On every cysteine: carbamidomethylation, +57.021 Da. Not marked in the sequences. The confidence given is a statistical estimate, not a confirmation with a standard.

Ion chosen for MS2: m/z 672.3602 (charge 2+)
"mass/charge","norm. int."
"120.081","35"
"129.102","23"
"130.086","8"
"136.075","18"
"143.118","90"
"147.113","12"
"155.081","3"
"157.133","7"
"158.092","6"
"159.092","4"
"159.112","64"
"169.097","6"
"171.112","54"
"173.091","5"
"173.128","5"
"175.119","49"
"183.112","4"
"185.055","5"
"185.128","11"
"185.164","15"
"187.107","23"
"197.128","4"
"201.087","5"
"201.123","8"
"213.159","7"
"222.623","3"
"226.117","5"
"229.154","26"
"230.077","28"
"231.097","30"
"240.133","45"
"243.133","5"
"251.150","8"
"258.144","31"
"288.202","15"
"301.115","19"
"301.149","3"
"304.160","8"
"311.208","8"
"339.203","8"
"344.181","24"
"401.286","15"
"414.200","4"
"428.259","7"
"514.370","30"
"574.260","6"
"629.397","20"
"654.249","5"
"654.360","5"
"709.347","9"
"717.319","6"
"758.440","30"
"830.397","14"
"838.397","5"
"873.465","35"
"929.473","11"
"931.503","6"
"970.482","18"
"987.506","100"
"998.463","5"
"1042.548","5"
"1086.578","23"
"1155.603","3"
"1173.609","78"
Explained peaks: 175.119 (y1+ +R); 288.202 (y2+ +L); 401.286 (y3+ +L); 514.370 (y4+ +L); 629.397 (y5+ +D); 758.440 (y6+ +E); 873.465 (y7+ +D); 987.506 (y8+ +N); 1086.578 (y9+ +V); 1173.609 (y10+ +S); 171.112 (b2+ +AV); 258.144 (b3+ +S); 158.092 (y1-NH3+); 970.482 (y8-NH3+); 1155.603 (y10-H2O+); 240.133 (b3-H2O+); 339.203 (b4-H2O+); 143.118 (a2+); 159.112 (VS-CO internal); 169.097 (VS-H2O internal); 187.107 (VS internal); 230.077 (ND internal); 301.149 (SVN internal)
Ranking:
* AVSVNDEDLLLR (0.99)
Modified residues: none; Calculated monoisotopic mass: 1342.7092 Da; Error: -2.5 ppm; Intensity explained: 66%; Bond coverage: 10 of 11; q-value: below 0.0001; Source protein: Fibronectin type 3 and ankyrin repeat domains 1 protein (Fank1, Q9DAM9); Location: 117-128; Precursor neutral mass: 1342.706 Da; Order not fixed by the main ion series: A1-V2

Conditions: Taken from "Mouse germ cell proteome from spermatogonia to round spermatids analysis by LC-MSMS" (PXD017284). organism=Mus musculus. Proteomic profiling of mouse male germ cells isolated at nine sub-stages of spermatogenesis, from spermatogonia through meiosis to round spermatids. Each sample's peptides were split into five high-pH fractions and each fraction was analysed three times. Conditions of this sample: material: male germ cells; time: round spermatids; fraction: fraction 1. The digesting enzyme was trypsin. Acquired on Q Exactive HF with HCD.